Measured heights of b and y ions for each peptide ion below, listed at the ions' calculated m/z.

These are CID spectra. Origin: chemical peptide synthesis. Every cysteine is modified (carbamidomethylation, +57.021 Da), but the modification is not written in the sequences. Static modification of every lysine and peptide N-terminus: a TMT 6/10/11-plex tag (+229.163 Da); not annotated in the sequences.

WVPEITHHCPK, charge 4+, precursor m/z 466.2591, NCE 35
x=237.168 y=7 y2^2+
x=317.183 y=8 y3^2+
x=336.846 y=10 y6^3+
x=374.541 y=17 y7^3+
x=376.276 y=15 y1
x=385.713 y=9 y4^2+
x=410.559 y=2 b8^3+
x=416.250 y=7 b1
x=417.555 y=4 y8^3+
x=449.906 y=100 y9^3+
x=454.242 y=23 y5^2+
x=473.328 y=16 y2
x=496.254 y=7 b10^3+
x=504.766 y=35 y6^2+
x=515.318 y=56 b2
x=546.806 y=2 b7^2+
x=561.308 y=46 y7^2+
x=612.371 y=2 b3
x=615.335 y=11 b8^2+
x=625.829 y=21 y8^2+
x=633.359 y=3 y3
x=674.356 y=25 y9^2+
x=695.350 y=8 b9^2+
x=741.413 y=16 b4
x=743.877 y=2 b10^2+
x=770.418 y=1 y4
x=854.497 y=3 b5

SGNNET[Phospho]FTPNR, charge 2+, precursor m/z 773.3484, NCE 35
x=289.162 y=2 y2
x=317.202 y=3 b1
x=374.224 y=4 b2
x=386.215 y=41 y3
x=408.176 y=2 y6^2+
x=487.262 y=39 y4
x=488.267 y=19 b3
x=529.719 y=4 y8^2+
x=602.310 y=16 b4
x=615.251 y=3 y10^2+
x=634.331 y=100 y5
x=731.352 y=24 b5
x=815.345 y=55 y6
x=912.366 y=7 b6
x=944.387 y=4 y7
x=1058.430 y=3 y8
x=1059.435 y=7 b7
x=1160.482 y=7 b8
x=1172.473 y=1 y9
x=1229.495 y=3 y10
x=1257.535 y=1 b9
x=1371.578 y=5 b10